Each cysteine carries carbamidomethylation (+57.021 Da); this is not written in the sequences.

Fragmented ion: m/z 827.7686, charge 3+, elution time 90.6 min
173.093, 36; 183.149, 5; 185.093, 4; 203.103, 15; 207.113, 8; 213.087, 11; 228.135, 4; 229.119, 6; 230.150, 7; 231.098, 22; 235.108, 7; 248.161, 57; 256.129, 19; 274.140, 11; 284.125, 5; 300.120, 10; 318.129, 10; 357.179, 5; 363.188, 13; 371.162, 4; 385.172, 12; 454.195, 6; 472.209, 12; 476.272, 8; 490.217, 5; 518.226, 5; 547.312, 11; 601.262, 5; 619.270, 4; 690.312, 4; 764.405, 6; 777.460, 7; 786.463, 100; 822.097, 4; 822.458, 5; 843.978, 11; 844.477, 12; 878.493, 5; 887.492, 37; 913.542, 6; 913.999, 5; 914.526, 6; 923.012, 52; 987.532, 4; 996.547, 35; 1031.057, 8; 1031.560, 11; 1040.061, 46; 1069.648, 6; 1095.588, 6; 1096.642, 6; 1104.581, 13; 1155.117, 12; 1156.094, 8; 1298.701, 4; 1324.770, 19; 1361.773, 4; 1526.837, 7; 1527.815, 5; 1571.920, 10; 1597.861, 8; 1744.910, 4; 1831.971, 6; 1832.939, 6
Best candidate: no peptide assigned
Measured neutral mass: 2480.284 Da

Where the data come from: Organism(s): Homo sapiens. Sample details: time: 7 h; method: label-free. The proteins underwent trypsin digestion. Peptide fragmentation: HCD.